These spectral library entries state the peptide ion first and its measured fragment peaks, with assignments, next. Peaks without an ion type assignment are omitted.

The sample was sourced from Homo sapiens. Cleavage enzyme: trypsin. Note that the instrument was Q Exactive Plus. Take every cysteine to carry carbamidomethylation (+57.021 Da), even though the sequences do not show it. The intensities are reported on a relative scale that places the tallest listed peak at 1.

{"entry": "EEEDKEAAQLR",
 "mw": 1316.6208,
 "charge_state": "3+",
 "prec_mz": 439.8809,
 "mz": [487.299, 558.333, 416.262, 687.379, 175.119, 288.204, 241.081, 521.272, 399.234, 742.291, 244.128, 158.092, 470.276, 271.176],
 "i": [1.00, 0.88, 0.79, 0.58, 0.58, 0.49, 0.38, 0.29, 0.26, 0.24, 0.14, 0.11, 0.08, 0.07],
 "assignment": ["y4", "y5", "y3", "y6", "y1", "y2", "b2-H2O", "y9-H2O++", "y3-NH3", "b6-H2O", "DK internal", "y1-NH3", "y4-NH3", "y2-NH3"]}
Chance of being right: 0.99

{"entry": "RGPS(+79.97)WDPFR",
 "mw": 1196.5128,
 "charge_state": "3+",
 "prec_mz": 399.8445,
 "mz": [419.239, 175.118, 210.122, 322.185, 681.306, 214.129, 283.644, 566.276, 380.203, 159.091, 120.081],
 "i": [1.00, 0.34, 0.32, 0.22, 0.15, 0.14, 0.14, 0.08, 0.08, 0.05, 0.04],
 "assignment": ["y3", "y1", "y3++", "y2", "b6-H3PO4", "b2", "b5-H3PO4++", "b5-H3PO4", "b4-H3PO4", "W immonium", "F immonium"]}
Chance of being right: 0.99